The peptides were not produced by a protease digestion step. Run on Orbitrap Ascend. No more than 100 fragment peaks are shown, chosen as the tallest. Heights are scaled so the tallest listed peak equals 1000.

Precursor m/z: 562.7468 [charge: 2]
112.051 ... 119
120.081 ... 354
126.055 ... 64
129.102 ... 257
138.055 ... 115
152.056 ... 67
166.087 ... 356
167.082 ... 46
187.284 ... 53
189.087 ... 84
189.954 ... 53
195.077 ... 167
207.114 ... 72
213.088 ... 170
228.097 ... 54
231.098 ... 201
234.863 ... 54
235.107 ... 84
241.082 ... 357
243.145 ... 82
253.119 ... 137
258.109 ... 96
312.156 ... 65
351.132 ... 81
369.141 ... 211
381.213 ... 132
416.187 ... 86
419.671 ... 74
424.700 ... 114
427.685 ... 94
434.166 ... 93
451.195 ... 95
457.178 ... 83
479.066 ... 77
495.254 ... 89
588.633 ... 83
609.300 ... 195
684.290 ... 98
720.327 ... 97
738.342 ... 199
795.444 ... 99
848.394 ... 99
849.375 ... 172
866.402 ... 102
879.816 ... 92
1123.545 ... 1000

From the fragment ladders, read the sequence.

The precursor has m/z 562.7468 and charge 2+, which gives a neutral mass of 1123.479 Da.

In the y series, reading runs from the C-terminus and begins at water plus a proton (19.018):
y1 166.087: +147.069 = F
y2 253.119: +87.032 = S
y3 381.213: +128.094 = K
y4 495.254: +114.041 = N
y5 609.300: +114.046 = N
y6 738.342: +129.042 = E
y7 866.402: +128.060 = Q
From the last y ion up to MH+: 258.08 = maybe E + E

That gives [258.08]QENNKSF; these steps do not settle the rest.

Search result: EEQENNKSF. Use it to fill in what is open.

258.08 = EE (calculated 258.085)
Its calculated mass is 1123.478 Da, and the precursor gives 1123.479.

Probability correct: 0.99
Fragment annotation: y1 166.09; y2 253.12; y3 381.21; y4 495.25; y5 609.30; y6 738.34; y7 866.40; y2-H2O 235.11; y6-H2O 720.33; y7-H2O 848.39; y7-NH3 849.38; y7-H2O 2+ 424.70; b2-H2O 241.08; b3-H2O 369.14; b7-H2O 2+ 427.69; a2 231.10; int NK 243.15; int EQ 258.11; Imm-F 120.08